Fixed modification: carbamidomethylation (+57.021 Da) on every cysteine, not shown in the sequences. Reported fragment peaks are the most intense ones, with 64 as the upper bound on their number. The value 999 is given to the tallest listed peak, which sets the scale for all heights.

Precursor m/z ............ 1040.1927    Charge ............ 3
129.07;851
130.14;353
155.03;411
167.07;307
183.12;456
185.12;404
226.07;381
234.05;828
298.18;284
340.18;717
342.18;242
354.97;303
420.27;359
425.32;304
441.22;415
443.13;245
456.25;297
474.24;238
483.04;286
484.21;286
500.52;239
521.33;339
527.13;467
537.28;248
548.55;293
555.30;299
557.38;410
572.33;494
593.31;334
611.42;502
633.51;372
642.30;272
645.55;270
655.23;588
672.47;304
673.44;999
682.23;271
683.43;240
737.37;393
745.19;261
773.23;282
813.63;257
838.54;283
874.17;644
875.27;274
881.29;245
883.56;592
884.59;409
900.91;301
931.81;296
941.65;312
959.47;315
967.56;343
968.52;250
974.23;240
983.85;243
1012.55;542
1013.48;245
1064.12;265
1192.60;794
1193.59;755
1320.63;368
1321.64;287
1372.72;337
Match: KAAATETPIETSTAPSLEGAPKETSETSVSK
ID confidence: very high, 99%
Modified residues: none
Elemental formula: C131H220N34O53
Theoretical neutral mass: 3117.5565 Da
Error: -0.1 ppm
Explained intensity: 50%
Bond coverage: 16 of 30
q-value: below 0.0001
Measured neutral mass: 3117.556 Da
Peak identities: 673.44: b7, 129.07: y1-H2O, 234.05: y2, 1192.60: y11, 1193.59: y11 M+1, 874.17: y17++, 883.56: b9, 1012.55: b10 or b21++, 572.33: b6, 183.12: b2-NH3, 557.38: b11++, 884.59: b9 M+1, 737.37: y7, 1320.63: y13, 420.27: y4, 967.56: y9, 521.33: y5, 1372.72: b14, 555.30: b6-NH3, 548.55: y10++ or b11-H2O++, 1321.64: y13 M+1, 484.21: y9++, 838.54: y8, 968.52: y9 M+1, 443.13: b5, 342.18: b4, 974.23: y29+++

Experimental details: Origin (species): Mus musculus. Digestion protease: trypsin. Expect fragment mass errors of up to 0.5 m/z.